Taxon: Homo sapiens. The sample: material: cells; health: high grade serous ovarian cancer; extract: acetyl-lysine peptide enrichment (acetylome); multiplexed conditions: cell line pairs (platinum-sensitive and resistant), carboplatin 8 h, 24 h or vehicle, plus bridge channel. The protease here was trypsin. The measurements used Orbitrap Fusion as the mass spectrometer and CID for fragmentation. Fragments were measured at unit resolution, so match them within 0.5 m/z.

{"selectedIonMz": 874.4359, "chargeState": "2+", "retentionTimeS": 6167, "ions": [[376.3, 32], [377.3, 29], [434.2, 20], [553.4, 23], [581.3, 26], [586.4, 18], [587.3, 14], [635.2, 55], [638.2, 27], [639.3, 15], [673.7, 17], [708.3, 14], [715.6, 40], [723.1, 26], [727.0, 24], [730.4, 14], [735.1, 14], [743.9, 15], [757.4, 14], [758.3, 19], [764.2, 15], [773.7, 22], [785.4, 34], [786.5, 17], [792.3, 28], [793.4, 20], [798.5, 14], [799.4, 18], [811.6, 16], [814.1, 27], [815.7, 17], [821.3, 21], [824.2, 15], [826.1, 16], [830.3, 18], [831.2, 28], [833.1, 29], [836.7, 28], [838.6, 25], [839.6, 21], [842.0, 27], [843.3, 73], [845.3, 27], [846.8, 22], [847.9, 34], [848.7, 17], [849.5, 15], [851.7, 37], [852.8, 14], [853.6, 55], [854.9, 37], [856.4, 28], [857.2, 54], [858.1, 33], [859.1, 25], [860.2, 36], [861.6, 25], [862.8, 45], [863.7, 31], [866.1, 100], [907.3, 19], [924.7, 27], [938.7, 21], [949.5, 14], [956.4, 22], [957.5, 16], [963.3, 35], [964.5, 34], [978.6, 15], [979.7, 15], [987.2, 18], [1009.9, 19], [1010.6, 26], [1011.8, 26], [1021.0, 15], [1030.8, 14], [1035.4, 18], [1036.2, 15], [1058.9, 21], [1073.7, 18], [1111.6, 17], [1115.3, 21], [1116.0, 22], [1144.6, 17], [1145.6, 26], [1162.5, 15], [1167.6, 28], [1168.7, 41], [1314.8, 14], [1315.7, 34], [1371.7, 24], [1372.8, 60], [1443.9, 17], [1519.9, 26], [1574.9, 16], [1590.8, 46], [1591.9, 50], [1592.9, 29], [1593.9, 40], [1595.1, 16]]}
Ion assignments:
963.3: y8
785.4: b5
792.3: y6
1167.6: y10
638.2: b4
581.3: b3
1371.7: y12
553.4: a3
956.4: b7
434.2: y3 or b2
586.4: y4-H2O
786.5: b5 M+1
1144.6: b9
957.5: b7 M+1
639.3: b4 M+1
757.4: a5
1314.8: b10 or y11
Assignment: [TMT6plex]-FGFGFGNGMK[Acetyl]QMR
Confidence: 0.99
Precursor error: +2.0 ppm; Backbone bonds with an ion: 6 of 12; Source protein: A-kinase anchor protein 8-like (AKAP8L, Q9ULX6)